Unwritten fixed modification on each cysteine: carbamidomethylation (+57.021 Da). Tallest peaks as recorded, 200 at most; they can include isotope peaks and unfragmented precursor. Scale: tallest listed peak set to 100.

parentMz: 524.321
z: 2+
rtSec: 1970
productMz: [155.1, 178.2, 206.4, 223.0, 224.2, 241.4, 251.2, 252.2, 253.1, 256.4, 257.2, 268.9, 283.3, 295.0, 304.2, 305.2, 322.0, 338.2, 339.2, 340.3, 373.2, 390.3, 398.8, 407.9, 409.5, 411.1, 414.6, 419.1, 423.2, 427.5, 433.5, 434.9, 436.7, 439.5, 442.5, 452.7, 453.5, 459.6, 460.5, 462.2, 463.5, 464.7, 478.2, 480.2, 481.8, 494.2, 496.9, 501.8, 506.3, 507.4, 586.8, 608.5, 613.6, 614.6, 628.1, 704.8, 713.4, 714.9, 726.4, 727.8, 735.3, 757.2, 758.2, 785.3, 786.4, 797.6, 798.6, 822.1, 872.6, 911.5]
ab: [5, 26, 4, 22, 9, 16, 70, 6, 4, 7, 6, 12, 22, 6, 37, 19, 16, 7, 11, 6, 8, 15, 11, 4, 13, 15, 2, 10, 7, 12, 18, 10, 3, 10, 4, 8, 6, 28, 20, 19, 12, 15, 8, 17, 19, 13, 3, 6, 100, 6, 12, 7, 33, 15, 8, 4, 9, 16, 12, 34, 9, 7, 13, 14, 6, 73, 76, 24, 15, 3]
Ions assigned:
613.6,y5
726.4,y6
797.6,y7
251.2,b2
304.2,b3-18
614.6,y5 iso1
Assignment: HIAIPIIDR
Confidence: fairly confident, 90%
Elemental formula: C48H82N14O12
Theoretical neutral mass: 1046.6237 Da
Observed mass: 1046.627 Da

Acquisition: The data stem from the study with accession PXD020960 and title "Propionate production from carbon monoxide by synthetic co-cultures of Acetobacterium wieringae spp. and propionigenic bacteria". Species listed for the study: Acetobacterium wieringae and Anaerotignum neopropionicum DSM 3847. The study asks how a synthetic co-culture of the carboxydotrophic acetogen Acetobacterium wieringae strain JM and the propionigenic Anaerotignum neopropionicum converts carbon monoxide into propionate. Co-cultures grown on CO with acetate were sampled for proteomics at the acetogenic phase (day 4) and at later propionigenic phases (days 11 and 15); gel lanes were cut into slices and measured separately. Sample details: strain: Acetobacterium wieringae strain JM + Anaerotignum neopropionicum DSM 3847; material: cell pellet; treatment: carbon monoxide with 20 mM acetate; medium: basal medium with 1 mM formate, 0.1 g/L yeast extract, 20 mM acetate, CO/N2/CO2 (50:30:20) headspace; time: day 15; extract: SDS lysate, in-gel trypsin digest; fraction: gel slice 3. Proteins were proteolysed with trypsin. The peptide ions were fragmented by CID; the mass spectrometer was LTQ Orbitrap. The fragment scans are low resolution (about ±0.5 m/z).